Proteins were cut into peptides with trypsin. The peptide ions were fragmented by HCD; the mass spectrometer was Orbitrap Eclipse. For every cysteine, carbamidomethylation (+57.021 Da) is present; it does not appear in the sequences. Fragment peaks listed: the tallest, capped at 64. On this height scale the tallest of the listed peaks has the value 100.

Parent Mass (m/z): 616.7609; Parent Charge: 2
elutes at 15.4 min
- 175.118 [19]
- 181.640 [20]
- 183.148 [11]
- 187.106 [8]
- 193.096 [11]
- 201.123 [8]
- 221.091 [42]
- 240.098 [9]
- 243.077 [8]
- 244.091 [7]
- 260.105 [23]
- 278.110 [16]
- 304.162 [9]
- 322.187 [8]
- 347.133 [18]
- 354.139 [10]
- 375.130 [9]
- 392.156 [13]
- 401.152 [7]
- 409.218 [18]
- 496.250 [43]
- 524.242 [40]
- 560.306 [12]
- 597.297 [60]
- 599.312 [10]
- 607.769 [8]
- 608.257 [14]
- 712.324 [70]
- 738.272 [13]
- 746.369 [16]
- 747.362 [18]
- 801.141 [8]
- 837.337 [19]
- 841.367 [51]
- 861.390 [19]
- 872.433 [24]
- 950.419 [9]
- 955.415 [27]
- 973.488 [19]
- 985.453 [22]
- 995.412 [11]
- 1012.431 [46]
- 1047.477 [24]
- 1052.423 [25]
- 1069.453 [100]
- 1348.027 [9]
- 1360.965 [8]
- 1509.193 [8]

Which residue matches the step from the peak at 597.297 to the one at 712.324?
The interval measures 115.027 and matches aspartate (D), residue mass 115.027.

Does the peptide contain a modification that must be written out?
Modifications to report: none.

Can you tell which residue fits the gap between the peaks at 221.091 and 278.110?
Between the peaks lies a gap of 57.019, matching glycine (G), for which the residue mass is 57.021.

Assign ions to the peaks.
175.118 → y1
322.187 → y2
409.218 → y3
496.250 → y4
597.297 → y5
712.324 → y6
841.367 → y7
955.415 → y8
1012.431 → y9
1069.453 → y10
221.091 → b2
278.110 → b3
392.156 → b4
995.412 → y9-NH3
1052.423 → y10-NH3
260.105 → b3-H2O
375.130 → b4-NH3
193.096 → a2
244.091 → internal-NE

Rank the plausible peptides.
YGGNEDTSSFR
Confidence in the match: 0.99

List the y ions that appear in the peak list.
y1, y2, y3, y4, y5, y6, y7, y8, y9 and y10.

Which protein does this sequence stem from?
ATPase histone chaperone YTA7 (YTA7, P40340), residues 744 to 754.